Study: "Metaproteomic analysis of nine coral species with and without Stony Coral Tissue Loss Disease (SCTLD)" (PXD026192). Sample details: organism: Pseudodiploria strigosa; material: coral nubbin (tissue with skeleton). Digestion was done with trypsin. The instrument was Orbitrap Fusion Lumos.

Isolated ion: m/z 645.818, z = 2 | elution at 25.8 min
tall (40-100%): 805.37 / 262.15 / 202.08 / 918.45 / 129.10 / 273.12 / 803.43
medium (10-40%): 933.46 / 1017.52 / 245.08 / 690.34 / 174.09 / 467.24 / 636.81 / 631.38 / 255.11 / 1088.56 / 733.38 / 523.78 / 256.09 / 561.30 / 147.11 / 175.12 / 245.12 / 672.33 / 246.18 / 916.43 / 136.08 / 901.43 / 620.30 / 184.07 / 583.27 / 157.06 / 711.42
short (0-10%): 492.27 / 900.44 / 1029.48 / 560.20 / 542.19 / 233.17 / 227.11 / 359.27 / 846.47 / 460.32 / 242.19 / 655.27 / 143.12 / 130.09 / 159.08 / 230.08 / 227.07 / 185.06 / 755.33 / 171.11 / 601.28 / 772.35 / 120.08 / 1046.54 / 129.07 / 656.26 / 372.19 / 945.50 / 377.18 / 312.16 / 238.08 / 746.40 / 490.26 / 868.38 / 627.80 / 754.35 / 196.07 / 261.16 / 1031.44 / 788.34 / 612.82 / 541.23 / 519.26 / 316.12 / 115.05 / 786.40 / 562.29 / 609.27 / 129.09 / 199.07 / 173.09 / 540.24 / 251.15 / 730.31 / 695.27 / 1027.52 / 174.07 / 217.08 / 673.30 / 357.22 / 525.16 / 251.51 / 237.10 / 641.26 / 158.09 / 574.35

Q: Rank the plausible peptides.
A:
#1 EDVKEEAIN(+0.98)SR, probability 95%

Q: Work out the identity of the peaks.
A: 158.09 is y1-17, 175.12 is y1, 217.08 is a2, 227.07 is b2-18, 245.08 is b2, 245.12 is y2-17, 262.15 is y2, 357.22 is int VKE, 377.18 is y3, 490.26 is y4, 523.78 is y9^2, 561.30 is y5, 583.27 is b5-18, 601.28 is b5, 636.81 is precursor-18^2, 672.33 is y6-18, 690.34 is y6, 1029.48 is b9, 1046.54 is y9

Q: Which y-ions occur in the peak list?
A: y1, y2, y3, y4, y5, y6 and y9.